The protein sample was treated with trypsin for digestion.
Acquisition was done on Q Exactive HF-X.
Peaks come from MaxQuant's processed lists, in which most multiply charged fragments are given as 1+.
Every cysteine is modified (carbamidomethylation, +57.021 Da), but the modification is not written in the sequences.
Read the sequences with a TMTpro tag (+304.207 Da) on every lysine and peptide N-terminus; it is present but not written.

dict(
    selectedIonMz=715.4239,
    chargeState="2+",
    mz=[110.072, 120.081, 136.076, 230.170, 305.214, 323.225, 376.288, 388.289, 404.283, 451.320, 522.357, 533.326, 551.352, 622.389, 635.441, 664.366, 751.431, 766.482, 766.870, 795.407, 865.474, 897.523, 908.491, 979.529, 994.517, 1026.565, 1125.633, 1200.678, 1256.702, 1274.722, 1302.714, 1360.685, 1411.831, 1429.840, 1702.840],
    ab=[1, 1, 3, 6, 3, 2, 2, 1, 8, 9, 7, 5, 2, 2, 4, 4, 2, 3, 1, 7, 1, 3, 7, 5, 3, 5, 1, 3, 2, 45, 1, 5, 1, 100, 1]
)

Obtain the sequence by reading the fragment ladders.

The precursor m/z of 715.4239 at charge 2+ translates to a neutral mass of 1428.833 Da.

y ions read from the C-terminal end; the starting point is water plus a proton (19.018):
y1 451.320: +432.302 = K(+304.21)
y2 522.357: +71.037 = A
y3 635.441: +113.084 = L/I
y4 766.482: +131.041 = M
y5 897.523: +131.041 = M
y6 1026.565: +129.042 = E
From the last y ion up to MH+: 403.28 = V with the terminal +304.21

b series, N-terminal end first, starting from the mass of a proton (1.007):
b1 404.283: +403.276 = V with the terminal +304.21
b2 533.326: +129.043 = E
b3 664.366: +131.040 = M
b4 795.407: +131.041 = M
b5 908.491: +113.084 = L/I
b6 979.529: +71.038 = A
Gap from the last b ion to MH+ - H2O: 432.30 = K(+304.21)

We match the spectrum to VEMMIAK, calculated mass 1428.833 Da. The ladders do not distinguish L from I.

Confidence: firm, 99%
Labelled peaks:
305.214 tag ion
376.288 a1
404.283 b1
451.320 y1
522.357 y2
533.326 b2
635.441 y3
664.366 b3
766.482 y4
795.407 b4
897.523 y5
908.491 b5
979.529 b6
1026.565 y6
1429.840 p